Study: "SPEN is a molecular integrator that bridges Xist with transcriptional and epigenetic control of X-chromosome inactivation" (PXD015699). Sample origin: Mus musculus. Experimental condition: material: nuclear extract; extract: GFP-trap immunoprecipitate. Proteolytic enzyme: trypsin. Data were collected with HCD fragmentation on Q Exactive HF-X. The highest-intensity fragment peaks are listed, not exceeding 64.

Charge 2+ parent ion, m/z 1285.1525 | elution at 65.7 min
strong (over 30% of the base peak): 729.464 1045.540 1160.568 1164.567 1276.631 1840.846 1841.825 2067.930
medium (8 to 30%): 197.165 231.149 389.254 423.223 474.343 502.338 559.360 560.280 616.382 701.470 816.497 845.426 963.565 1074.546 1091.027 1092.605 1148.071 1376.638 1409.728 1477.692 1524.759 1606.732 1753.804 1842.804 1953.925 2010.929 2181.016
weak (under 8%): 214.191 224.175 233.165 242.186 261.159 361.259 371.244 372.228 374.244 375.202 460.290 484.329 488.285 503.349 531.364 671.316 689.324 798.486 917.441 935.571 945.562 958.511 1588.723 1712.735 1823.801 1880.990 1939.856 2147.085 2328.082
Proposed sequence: KLFIGGLSFETTDDSLREHFEK - 0.99
Modifications: none; Formula: C116H177N29O37; Calculated monoisotopic mass: 2568.2860 Da; Precursor error: +1.7 ppm; Cleavages seen: 17 of 21; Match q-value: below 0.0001; Observed mass: 2568.290 Da; Order taken from the database: K1-L2, T12-D13, F20-K22
Matched peaks:
214.19  a2
224.18  b2-H2O
233.17  LF-CO internal
242.19  b2
261.16  LF internal
361.26  a3
371.24  b3-H2O
372.23  b3-NH3
374.24  LFI internal
375.20  FIGG internal
389.25  b3
423.22  y3
474.34  a4
484.33  b4-H2O
502.34  b4
531.36  a5
559.36  b5
560.28  y4
616.38  b6
671.32  y5-H2O
689.32  y5
701.47  a7
729.46  b7
798.49  b8-H2O
816.50  b8
845.43  y6
935.57  a9
945.56  b9-H2O
958.51  y7
963.57  b9
1045.54  y8
1091.03  y19²⁺
1092.61  b10
1160.57  y9
1164.57  y20²⁺
1276.63  parent-NH3²⁺
1376.64  y11
1409.73  b13
1477.69  y12
1524.76  b14
1588.72  y13-H2O
1606.73  y13
1753.80  y14
1823.80  y15-NH3
1840.85  y15
1880.99  b17
1953.93  y16
2010.93  y17
2147.09  b19